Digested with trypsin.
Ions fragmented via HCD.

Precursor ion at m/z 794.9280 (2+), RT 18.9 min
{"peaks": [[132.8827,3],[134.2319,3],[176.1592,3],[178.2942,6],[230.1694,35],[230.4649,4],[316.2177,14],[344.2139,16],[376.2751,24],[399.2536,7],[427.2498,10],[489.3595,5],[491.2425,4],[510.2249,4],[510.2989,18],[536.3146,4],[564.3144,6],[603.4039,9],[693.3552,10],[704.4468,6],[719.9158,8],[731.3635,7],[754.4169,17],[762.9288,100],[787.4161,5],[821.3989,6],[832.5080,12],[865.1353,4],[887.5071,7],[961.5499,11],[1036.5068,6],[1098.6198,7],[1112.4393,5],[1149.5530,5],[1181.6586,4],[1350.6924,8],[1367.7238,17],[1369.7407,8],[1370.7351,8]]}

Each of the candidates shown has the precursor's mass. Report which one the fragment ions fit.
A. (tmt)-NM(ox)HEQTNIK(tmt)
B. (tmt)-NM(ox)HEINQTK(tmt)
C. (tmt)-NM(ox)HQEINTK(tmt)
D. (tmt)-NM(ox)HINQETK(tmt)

A = (tmt)-NM(ox)HEQTNIK(tmt). b and y ions with a match: 9 for A, 6 for B, 6 for C and 5 for D.

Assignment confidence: secure
Peak labels:
* 376.2751 = y1
* 489.3595 = y2
* 603.4039 = y3
* 704.4468 = y4
* 832.5080 = y5
* 961.5499 = y6
* 1098.6198 = y7
* 344.2139 = b1
* 491.2425 = b2
* 427.2498 = b2-CH4SO
* 693.3552 = b4-CH4SO
* 1036.5068 = b7-CH4SO
* 316.2177 = a1
* 762.9288 = parent-CH4SO^2+
* 230.1694 = tag ion